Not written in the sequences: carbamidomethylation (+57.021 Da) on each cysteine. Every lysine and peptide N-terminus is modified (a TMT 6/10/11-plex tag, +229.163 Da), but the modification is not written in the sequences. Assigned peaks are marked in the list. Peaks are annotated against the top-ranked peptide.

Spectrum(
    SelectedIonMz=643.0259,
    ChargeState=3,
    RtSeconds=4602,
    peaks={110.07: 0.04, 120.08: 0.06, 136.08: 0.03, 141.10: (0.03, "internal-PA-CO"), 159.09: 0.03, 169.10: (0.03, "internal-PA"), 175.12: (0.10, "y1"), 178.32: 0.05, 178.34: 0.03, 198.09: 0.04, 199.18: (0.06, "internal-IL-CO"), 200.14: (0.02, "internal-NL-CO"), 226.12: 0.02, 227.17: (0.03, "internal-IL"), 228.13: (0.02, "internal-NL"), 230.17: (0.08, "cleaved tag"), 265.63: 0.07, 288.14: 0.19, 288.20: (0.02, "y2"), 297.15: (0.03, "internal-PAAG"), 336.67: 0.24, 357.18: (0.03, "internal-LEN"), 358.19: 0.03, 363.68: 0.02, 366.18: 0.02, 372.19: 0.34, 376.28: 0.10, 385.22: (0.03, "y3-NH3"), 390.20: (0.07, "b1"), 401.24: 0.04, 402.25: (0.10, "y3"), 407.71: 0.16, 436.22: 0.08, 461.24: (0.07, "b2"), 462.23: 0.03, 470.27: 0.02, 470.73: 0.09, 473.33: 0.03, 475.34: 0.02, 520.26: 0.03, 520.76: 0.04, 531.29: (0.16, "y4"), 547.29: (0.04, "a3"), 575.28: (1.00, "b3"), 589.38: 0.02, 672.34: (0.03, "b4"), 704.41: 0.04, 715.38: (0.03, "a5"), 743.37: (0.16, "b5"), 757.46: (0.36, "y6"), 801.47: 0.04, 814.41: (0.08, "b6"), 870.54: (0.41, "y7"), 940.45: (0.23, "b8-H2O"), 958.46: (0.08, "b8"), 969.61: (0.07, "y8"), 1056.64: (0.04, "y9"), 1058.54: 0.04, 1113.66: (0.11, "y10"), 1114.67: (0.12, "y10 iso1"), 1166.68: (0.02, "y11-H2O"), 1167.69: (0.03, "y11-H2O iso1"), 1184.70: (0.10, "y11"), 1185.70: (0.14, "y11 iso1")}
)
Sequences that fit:
- CANPAAGSVILLENLR (0.99)
Chemical formula: C80[13C]4H144N23[15N]O25S; Theoretical neutral mass: 1926.0560 Da; Source protein: Phosphoglycerate kinase 1 (PGK1, P00558); Residues: 108-123; Neutral mass: 1926.056 Da; Stretches of unproven order: none

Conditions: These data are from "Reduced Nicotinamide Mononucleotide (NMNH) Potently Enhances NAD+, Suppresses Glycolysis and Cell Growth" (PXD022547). The sample analysed here came from Homo sapiens. Experimental condition: material: cultured cells. Proteins were proteolysed with trypsin. Data were collected with HCD fragmentation on Orbitrap Fusion Lumos.